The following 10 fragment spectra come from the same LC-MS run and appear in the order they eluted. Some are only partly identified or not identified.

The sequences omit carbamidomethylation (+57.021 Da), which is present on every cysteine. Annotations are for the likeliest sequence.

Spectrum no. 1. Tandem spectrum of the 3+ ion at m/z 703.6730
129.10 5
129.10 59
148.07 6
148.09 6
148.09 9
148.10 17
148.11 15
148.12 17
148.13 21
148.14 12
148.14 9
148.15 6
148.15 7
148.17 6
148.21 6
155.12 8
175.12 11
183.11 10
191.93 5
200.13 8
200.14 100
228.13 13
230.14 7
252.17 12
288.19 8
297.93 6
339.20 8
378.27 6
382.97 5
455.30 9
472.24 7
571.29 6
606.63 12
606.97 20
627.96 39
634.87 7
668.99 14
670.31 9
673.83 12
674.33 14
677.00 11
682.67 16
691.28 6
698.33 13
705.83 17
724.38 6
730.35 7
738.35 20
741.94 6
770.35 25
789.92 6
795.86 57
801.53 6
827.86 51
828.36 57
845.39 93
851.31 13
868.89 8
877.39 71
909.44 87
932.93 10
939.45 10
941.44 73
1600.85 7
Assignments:
175.12: y1
230.14: y3++
670.31: y11++
705.83: y12++
770.35: y13++
827.86: y14++
877.39: y15++
941.44: y16++
627.96: y16+++
228.13: b2
455.30: b4
571.29: y4-NH3
673.83: y12-CH4SO++
738.35: y13-CH4SO++
795.86: y14-CH4SO++
845.39: y15-CH4SO++
909.44: y16-CH4SO++
932.93: y16-NH3++
339.20: b3-NH3
200.14: a2
472.24: KVDE internal
674.33: y12-CH4SO++ isotope
828.36: y14++ isotope
Peptide: NIKVDEAGFEAAM(ox)EEQRR
Reliability: 0.90

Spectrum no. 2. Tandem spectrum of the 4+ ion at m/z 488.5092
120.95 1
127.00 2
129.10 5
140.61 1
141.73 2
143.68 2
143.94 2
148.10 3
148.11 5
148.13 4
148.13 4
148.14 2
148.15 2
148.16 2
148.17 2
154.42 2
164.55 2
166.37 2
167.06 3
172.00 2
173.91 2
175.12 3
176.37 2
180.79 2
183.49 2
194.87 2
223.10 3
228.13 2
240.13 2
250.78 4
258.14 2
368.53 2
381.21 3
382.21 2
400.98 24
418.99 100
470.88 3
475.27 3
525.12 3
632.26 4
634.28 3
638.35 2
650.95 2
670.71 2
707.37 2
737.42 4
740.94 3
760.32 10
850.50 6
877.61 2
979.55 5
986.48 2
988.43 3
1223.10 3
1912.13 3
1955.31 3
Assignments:
381.21: y3
638.35: y5
737.42: y6
850.50: y7
979.55: y8
258.14: b3
129.10: y1-H2O
240.13: b3-H2O
Peptide: LSGRSEDQVELVEKYAK
Reliability: 0.90

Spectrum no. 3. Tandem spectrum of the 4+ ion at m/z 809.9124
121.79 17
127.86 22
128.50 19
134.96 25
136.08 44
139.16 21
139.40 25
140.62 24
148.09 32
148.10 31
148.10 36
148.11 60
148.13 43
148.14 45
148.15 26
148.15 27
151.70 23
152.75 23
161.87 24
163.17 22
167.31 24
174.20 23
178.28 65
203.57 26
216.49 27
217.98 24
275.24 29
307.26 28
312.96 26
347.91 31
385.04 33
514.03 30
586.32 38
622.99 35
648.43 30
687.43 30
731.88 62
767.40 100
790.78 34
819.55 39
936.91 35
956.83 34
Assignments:
586.32: b11++
731.88: b13++
767.40: b14++
136.08: imm(Y)
Peptide: HRIVGIHTEGAYQAIYVDTPGLHM(ox)EEKR
Reliability: 0.60
Next best: none of these (prob. 0.40)

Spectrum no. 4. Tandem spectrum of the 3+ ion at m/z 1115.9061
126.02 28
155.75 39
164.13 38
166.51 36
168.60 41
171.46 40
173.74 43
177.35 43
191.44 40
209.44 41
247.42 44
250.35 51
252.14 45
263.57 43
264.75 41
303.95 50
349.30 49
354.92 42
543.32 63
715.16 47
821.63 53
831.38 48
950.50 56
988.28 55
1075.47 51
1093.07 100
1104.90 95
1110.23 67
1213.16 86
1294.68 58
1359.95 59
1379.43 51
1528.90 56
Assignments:
543.32: y9++
1213.16: y21++
1294.68: y22++
1110.23: precursor-NH3+++
Peptide: TGDKNNQYKITLAQQWQAGDSIWSRPAIR
Reliability: 0.60
Next best: none of these (prob. 0.40)

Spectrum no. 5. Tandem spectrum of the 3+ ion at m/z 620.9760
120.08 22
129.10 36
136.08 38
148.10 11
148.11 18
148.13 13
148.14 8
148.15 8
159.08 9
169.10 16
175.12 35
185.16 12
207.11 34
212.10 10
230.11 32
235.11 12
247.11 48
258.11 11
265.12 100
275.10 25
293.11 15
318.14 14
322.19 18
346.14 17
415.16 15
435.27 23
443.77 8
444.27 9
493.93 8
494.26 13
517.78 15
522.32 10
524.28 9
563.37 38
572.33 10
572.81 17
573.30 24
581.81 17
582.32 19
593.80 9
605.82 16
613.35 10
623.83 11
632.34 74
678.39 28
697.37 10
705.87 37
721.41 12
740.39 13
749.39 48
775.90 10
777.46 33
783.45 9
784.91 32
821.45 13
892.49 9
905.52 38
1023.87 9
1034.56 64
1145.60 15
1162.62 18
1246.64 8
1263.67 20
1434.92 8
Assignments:
175.12: y1
322.19: y2
435.27: y3
563.37: y4
678.39: y5
777.46: y6
905.52: y7
1034.56: y8
517.78: y8++
1162.62: y9
581.81: y9++
1263.67: y10
632.34: y10++
705.87: y11++
749.39: y12++
784.91: y13++
293.11: b2
1145.60: y9-NH3
572.81: y9-H2O++
573.30: y9-NH3++
1246.64: y10-NH3
623.83: y10-NH3++
740.39: y12-H2O++
775.90: y13-H2O++
275.10: b2-H2O
346.14: b3-H2O
265.12: a2
159.08: AS internal
207.11: YA-CO internal
212.10: TQ-H2O internal
230.11: TQ internal
235.11: YA internal
258.11: QE internal
120.08: imm(F)
136.08: imm(Y)
582.32: y9++ isotope
Peptide: EYASFTQEQVDKIFR
Reliability: 0.99

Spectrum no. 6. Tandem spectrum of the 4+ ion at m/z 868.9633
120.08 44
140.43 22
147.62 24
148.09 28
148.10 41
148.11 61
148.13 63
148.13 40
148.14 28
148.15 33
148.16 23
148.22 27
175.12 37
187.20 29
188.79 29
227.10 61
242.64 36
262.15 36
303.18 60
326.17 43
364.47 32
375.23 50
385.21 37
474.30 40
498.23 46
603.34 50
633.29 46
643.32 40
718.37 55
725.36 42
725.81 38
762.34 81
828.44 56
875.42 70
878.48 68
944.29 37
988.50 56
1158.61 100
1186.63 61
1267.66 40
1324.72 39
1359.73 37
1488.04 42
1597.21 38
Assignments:
175.12: y1
303.18: y2
633.29: y5
762.34: y6
875.42: y7
988.50: y8
1158.61: y10
498.23: b4
725.36: b6
828.44: b15++
1186.63: b23++
120.08: imm(F)
Peptide: REPDQVKILSGVFEGVTTGTSIGLLIENTDQR
Reliability: 0.90

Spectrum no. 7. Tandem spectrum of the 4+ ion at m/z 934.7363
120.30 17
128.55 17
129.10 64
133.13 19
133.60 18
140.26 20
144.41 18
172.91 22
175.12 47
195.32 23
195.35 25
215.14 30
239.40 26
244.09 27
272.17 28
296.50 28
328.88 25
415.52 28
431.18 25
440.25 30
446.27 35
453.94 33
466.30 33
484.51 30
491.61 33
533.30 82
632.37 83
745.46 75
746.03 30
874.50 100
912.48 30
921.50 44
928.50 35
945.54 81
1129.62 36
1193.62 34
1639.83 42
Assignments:
175.12: y1
446.27: y4
533.30: y5
632.37: y6
745.46: y7
874.50: y8
945.54: y9
1193.62: y11
1639.83: y32++
928.50: b8
1129.62: y11-CH4SO
440.25: b4-H2O
215.14: a2
431.18: EDSV internal
Peptide: EIKSLIEDSVGKVDVGSTLVESAGETM(ox)AEIVSAVTR
Reliability: 0.90

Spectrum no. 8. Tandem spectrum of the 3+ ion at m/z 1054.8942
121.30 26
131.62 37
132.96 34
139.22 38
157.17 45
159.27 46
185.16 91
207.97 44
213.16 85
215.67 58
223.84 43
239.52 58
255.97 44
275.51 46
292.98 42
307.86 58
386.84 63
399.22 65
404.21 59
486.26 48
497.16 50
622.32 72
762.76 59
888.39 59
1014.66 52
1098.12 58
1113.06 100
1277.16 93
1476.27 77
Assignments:
404.21: y4
622.32: y6
1113.06: y21++
213.16: b2
185.16: a2
399.22: LDGI internal
Peptide: LVLDGIEVVGSLVGTRQDLTEAFQFAAEGK
Reliability: 0.60
Next best: none of these (prob. 0.40)

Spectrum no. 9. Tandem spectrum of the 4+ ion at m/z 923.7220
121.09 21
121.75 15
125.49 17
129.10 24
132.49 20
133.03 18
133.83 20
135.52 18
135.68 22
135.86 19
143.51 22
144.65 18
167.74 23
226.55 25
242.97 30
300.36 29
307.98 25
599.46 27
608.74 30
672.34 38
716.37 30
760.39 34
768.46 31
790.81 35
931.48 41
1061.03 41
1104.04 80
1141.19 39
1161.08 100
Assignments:
760.39: y7
931.48: y17++
1104.04: y20++
672.34: b6
129.10: y1-H2O
Peptide: AMLQDIATLTGGTVISEEIGM(ox)ELEKATLEDLGQAK
Reliability: 0.60
Next best: none of these (prob. 0.40)

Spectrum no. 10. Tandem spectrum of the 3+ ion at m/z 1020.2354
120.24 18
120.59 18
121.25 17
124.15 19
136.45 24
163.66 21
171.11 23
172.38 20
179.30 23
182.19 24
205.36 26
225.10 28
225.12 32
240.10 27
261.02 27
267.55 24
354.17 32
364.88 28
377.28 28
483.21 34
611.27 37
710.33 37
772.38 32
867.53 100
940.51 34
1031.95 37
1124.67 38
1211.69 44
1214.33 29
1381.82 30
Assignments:
867.53: y8
1124.67: y11
1211.69: y12
225.12: b2
354.17: b3
483.21: b4
611.27: b5
710.33: b6
Peptide: (pyro)-QLEEQVLEIESGAILVISGSLPPGVKLEK
Reliability: 0.90

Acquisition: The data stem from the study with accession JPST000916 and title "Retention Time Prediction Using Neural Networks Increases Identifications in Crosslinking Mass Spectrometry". In terms of species, the sample is from Escherichia coli. Conditions of this sample: material: Fanconi anaemia monoubiquitin ligase complex; extract: SCX fractionation; fraction: SCX 25 to 28. Protein digestion was performed with trypsin. Instrument for these spectra: Q Exactive.